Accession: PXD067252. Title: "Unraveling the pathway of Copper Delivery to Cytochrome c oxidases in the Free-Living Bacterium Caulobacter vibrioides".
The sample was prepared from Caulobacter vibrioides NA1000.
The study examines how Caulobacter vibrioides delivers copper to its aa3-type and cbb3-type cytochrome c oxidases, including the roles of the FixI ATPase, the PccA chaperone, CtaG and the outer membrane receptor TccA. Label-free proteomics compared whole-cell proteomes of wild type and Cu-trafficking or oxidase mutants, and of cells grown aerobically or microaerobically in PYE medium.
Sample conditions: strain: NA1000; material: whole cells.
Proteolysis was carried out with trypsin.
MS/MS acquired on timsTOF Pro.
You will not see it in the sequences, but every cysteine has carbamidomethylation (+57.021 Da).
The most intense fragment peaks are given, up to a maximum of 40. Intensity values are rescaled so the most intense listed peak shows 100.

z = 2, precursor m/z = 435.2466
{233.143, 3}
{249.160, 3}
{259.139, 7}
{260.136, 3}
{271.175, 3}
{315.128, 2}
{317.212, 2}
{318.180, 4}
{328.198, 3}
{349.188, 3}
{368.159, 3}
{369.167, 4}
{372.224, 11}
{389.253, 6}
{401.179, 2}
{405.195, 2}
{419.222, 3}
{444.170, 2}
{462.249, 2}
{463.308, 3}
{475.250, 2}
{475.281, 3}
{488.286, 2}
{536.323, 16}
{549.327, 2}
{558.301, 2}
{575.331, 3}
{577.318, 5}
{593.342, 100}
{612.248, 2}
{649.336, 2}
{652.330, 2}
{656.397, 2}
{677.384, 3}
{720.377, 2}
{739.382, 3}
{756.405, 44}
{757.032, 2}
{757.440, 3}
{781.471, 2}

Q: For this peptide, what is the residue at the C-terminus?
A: Arginine (R).

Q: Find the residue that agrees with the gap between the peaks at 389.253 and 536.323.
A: Delta = 147.070; match: phenylalanine (F) (residue mass 147.068).

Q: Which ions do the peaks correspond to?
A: y3 (389.253), y4 (536.323), y5 (593.342), y6 (756.405), y3-17 (372.224), y5-18 (575.331), y6-17 (739.382), b2-18 (259.139), a2 (249.160), int(GFL) (318.180), int(YGF) (368.159)

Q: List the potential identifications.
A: LYGFLTR
Estimated confidence: 0.99

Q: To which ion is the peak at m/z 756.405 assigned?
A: m/z 756.405 is assigned as y6, that is, the last 6 residues (YGFLTR), charge 1+.

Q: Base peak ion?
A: The peak at m/z 593.342 comes from y5, that is, the last 5 residues (GFLTR), charge 1+.

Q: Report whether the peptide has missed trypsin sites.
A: The peptide contains none.

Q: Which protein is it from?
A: Holliday junction branch migration complex subunit RuvA (ruvA, B8H455), residues 61 to 67.